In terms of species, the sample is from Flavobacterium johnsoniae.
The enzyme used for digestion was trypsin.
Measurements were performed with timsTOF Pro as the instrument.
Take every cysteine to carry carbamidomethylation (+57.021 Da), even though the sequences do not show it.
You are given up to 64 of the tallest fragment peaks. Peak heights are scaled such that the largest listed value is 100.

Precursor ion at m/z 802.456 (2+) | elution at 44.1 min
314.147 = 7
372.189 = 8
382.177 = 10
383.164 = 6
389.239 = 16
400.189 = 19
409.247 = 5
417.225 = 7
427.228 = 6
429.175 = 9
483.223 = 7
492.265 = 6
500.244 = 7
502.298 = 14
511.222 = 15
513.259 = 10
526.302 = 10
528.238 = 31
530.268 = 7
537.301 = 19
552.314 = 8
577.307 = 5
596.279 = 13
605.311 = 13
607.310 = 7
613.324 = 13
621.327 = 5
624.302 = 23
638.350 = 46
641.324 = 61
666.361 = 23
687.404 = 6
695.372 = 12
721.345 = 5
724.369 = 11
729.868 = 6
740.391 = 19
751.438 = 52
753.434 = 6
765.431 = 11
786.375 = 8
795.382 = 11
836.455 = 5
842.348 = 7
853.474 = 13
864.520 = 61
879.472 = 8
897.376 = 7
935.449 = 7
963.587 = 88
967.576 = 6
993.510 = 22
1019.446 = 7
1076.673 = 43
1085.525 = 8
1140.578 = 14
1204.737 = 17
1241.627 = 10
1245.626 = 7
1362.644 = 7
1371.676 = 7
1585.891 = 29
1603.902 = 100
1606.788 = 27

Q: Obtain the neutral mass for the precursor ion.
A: First m/z − 1.00728, then × 2: 1602.897 Da.

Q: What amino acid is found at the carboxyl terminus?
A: Lysine (K)

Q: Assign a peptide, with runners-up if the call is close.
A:
- VDGQQIVIITQYVK 99%

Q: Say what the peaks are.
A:
- 314.15: internal-GQQ
- 372.19: a4
- 382.18: b4-H2O
- 400.19: b4
- 409.25: y3
- 427.23: internal-GQQI
- 429.18: internal-DGQQ
- 500.24: a5
- 511.22: b5-NH3
- 528.24: b5
- 537.30: y4
- 621.33: y5-NH3
- 624.30: b6-NH3
- 638.35: y5
- 641.32: b6
- 740.39: b7
- 751.44: y6
- 836.46: b8-NH3
- 853.47: b8
- 864.52: y7
- 963.59: y8
- 1076.67: y9
- 1204.74: y10
- 1603.90: precursor

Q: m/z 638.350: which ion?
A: m/z 638.350 = y5; the last 5 residues (TQYVK), charge 1+.

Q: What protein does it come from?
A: Phosphonoacetate hydrolase (SAMN05444388_10425, A0A1M5M421), residues 177 to 190; the same sequence is also encoded elsewhere (other genes: 1).

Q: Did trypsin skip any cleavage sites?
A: There are none.

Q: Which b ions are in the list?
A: b4, b5, b6, b7 and b8.